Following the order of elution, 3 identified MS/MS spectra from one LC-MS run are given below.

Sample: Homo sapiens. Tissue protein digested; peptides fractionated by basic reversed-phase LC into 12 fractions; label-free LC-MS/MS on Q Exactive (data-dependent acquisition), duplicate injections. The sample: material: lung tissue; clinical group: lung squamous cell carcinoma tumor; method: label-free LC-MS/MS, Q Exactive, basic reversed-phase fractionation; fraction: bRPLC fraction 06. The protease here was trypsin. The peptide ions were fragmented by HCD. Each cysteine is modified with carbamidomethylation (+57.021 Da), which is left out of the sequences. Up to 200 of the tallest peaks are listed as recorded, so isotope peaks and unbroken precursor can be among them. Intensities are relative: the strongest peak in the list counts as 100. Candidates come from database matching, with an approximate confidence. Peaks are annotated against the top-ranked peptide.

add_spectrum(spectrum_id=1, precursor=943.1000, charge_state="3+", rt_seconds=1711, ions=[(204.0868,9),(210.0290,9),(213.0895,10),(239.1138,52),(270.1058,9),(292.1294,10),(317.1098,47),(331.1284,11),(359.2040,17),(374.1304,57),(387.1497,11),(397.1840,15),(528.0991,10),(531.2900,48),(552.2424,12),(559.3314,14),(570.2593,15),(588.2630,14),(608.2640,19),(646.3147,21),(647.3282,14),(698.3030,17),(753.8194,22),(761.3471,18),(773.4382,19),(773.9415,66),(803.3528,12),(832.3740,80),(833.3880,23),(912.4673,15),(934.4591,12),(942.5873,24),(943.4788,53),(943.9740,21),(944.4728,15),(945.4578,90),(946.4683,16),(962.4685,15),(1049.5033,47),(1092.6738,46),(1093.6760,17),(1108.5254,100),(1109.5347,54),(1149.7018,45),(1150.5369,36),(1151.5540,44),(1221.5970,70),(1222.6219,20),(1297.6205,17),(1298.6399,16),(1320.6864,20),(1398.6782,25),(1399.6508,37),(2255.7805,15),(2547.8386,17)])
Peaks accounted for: 531.2900 is y4, 646.3147 is y5 +D, 761.3471 is y6 +D, 832.3740 is y7 +A, 945.4578 is y8 +I, 1108.5254 is y9 +Y, 1221.5970 is y10 +L, 1320.6864 is y11 +V, 239.1138 is b2 +TH, 608.2640 is b11^2, 753.8194 is b13^2 +YQ, 803.3528 is b14^2 +V, 292.1294 is internal YQ, 946.4683 is y8 13C, 1109.5347 is y9 13C
Leading candidate: THNTCKAEGSEYQVLYIADDNEIR as its M+1 isotope
ID confidence: 0.85
Share of listed intensity explained: 40% | Protein: Prolow-density lipoprotein receptor-related protein 1 (LRP1, Q07954) | Order not shown by the fragments: T1-H2, N3-E11, Y12-Q13, N21-R24

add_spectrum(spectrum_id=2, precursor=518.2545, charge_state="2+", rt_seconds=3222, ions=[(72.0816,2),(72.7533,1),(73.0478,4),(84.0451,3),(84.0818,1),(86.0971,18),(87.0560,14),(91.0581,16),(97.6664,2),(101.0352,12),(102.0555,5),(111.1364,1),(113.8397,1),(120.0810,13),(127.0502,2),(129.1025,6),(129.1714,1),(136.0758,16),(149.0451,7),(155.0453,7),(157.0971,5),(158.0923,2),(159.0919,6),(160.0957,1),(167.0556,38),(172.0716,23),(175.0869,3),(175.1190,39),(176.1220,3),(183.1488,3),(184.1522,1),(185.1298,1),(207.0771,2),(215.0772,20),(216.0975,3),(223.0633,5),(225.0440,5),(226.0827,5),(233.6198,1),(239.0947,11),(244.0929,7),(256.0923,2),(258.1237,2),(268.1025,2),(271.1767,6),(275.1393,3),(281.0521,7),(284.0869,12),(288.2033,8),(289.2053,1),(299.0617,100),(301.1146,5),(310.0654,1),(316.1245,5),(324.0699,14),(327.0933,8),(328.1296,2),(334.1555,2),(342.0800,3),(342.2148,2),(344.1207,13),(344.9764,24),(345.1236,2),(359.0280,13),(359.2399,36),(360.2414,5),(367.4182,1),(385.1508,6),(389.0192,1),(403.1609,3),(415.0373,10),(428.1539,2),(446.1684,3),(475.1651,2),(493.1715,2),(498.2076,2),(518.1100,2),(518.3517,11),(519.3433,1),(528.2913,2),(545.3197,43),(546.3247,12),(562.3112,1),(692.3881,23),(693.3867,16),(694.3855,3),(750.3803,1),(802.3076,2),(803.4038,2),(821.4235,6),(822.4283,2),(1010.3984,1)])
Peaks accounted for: 175.1190 is y1 +R, 288.2033 is y2 +I, 359.2399 is y3 +A, 545.3197 is y4 +W, 692.3881 is y5 +F, 821.4235 is y6 +E, 101.0352 is b1 +(carb)-G, 215.0772 is b2 +N, 344.1207 is b3 +E, 158.0923 is y1-NH3, 271.1767 is y2-NH3, 342.2148 is y3-NH3, 528.2913 is y4-NH3, 327.0933 is b3-NH3, 316.1245 is a3, 84.0451 is imm E-H2O, 86.0971 is imm L/I, 87.0560 is imm N, 102.0555 is imm E, 120.0810 is imm F, 159.0919 is imm W, 160.0957 is imm W 13C, 176.1220 is y1 13C, 289.2053 is y2 13C, 345.1236 is b3 13C, 360.2414 is y3 13C, 546.3247 is y4 13C, 693.3867 is y5 13C, 694.3855 is y5 13C2, 822.4283 is y6 13C
Leading candidate: (carb)-GNEFWAIR
ID confidence: 0.99
Share of listed intensity explained: 43% | Protein: Stromelysin-2 (MMP10, P09238) | Order not shown by the fragments: none

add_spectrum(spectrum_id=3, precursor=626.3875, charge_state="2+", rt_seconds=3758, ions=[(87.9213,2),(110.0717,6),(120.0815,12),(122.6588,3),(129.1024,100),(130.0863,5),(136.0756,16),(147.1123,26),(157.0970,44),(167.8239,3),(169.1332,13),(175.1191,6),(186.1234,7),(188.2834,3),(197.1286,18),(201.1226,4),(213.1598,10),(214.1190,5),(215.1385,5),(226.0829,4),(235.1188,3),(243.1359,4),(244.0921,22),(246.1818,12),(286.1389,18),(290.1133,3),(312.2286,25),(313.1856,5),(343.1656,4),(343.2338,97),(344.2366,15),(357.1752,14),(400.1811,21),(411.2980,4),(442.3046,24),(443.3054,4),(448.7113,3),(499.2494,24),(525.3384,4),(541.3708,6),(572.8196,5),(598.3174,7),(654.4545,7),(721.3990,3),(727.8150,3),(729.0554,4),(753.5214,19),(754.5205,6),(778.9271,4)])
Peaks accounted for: 147.1123 is y1 +K, 246.1818 is y2 +V, 343.2338 is y3 +P, 442.3046 is y4 +V, 541.3708 is y5 +V, 654.4545 is y6 +L, 753.5214 is y7 +V, 157.0970 is b1 +(carb)-I, 286.1389 is b2 +E, 400.1811 is b3 +N, 499.2494 is b4 +V, 598.3174 is b5 +V, 130.0863 is y1-NH3, 129.1024 is a1, 169.1332 is internal VP-CO, 186.1234 is internal NV-CO, 197.1286 is internal VP, 213.1598 is internal VL, 214.1190 is internal NV, 226.0829 is internal EN-H2O, 244.0921 is internal EN, 312.2286 is internal VVL, 313.1856 is internal NVV, 411.2980 is internal VVLV, 344.2366 is y3 13C, 443.3054 is y4 13C, 754.5205 is y7 13C
Leading candidate: (carb)-IENVVLVVPVK
ID confidence: 0.99
Share of listed intensity explained: 83% | Protein: Xaa-Pro aminopeptidase 1 (XPNPEP1, Q9NQW7) | Order not shown by the fragments: none